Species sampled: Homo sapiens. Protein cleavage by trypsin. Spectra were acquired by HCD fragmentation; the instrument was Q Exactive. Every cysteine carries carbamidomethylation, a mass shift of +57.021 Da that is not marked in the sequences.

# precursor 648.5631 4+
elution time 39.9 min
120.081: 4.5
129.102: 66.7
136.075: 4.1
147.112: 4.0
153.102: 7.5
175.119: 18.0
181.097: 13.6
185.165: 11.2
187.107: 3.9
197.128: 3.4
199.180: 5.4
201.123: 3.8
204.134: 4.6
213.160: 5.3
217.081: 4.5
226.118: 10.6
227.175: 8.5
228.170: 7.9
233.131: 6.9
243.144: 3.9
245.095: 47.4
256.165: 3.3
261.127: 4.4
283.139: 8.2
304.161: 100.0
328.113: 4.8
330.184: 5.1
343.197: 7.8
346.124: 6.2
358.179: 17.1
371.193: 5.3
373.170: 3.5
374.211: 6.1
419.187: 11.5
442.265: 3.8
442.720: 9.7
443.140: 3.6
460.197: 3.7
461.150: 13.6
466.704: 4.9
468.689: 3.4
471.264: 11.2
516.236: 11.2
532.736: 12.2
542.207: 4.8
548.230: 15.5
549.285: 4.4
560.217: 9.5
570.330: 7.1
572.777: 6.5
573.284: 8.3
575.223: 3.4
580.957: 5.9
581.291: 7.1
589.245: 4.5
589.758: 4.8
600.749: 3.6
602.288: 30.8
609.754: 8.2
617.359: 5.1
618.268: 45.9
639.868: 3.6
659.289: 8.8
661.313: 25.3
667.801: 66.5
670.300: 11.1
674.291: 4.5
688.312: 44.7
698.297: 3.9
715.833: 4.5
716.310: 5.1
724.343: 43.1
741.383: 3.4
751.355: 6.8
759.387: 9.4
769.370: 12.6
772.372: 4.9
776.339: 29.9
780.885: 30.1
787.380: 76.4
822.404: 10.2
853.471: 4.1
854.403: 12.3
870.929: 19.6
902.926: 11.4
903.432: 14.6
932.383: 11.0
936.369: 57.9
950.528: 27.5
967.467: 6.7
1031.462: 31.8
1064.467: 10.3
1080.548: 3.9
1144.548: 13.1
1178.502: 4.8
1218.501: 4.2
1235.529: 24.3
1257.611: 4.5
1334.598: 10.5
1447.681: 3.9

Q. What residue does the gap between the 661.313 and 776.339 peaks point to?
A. Gap: 115.026 | Match: aspartate (D) | Residue mass: 115.027

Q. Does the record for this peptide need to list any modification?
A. Affirmative: oxidation on M9.

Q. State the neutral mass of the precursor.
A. Computed: 2590.223 Da. Method: (m/z − 1.00728) × 4.

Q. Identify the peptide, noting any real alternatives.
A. VKDTEDVPM[Oxidation]ILVGNKCDLEDER
Confidence in the match: high
Runners-up: none found

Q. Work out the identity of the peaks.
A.
| m/z | ion |
|---|---|
| 175.119 | y1 |
| 185.165 | internal-LV-CO |
| 197.128 | internal-VP |
| 199.180 | internal-IL-CO |
| 213.160 | internal-LV |
| 217.081 | internal-DT |
| 227.175 | internal-IL |
| 228.170 | b2 |
| 233.131 | internal-M[Oxidation]I-CO |
| 243.144 | internal-NK |
| 245.095 | internal-PM[Oxidation] |
| 261.127 | internal-M[Oxidation]I |
| 304.161 | y2 |
| 328.113 | internal-DTE-H2O |
| 343.197 | b3 |
| 346.124 | internal-DTE |
| 358.179 | internal-PM[Oxidation]I |
| 374.211 | internal-M[Oxidation]IL |
| 419.187 | y3 |
| 442.720 | b8++ |
| 460.197 | internal-GNKC |
| 461.150 | internal-DTED |
| 468.689 | y7++ |
| 471.264 | internal-PM[Oxidation]IL |
| 516.236 | b9++ |
| 532.736 | y8++ |
| 548.230 | y4 |
| 570.330 | internal-PM[Oxidation]ILV |
| 572.777 | b10++ |
| 573.284 | b5 |
| 589.758 | y9++ |
| 602.288 | y15+++ |
| 609.754 | y10-NH3++ |
| 618.268 | y10++ |
| 659.289 | y11-NH3++ |
| 661.313 | y5 |
| 667.801 | y11++ |
| 670.300 | b6-H2O |
| 688.312 | b6 |
| 715.833 | y12-NH3++ |
| 724.343 | y12++ |
| 759.387 | a7 |
| 769.370 | b7-H2O |
| 772.372 | y13-NH3++ |
| 776.339 | y6 |
| 780.885 | y13++ |
| 787.380 | b7 |
| 822.404 | y14-CH4SO++ |
| 854.403 | y14++ |
| 870.929 | y15-CH4SO++ |
| 902.926 | y15++ |
| 903.432 | y15++ 13C |
| 936.369 | y7 |
| 967.467 | b9-CH4SO |
| 1031.462 | b9 |
| 1064.467 | y8 |
| 1080.548 | b10-CH4SO |
| 1144.548 | b10 |
| 1178.502 | y9 |
| 1218.501 | y10-NH3 |
| 1235.529 | y10 |
| 1334.598 | y11 |
| 1447.681 | y12 |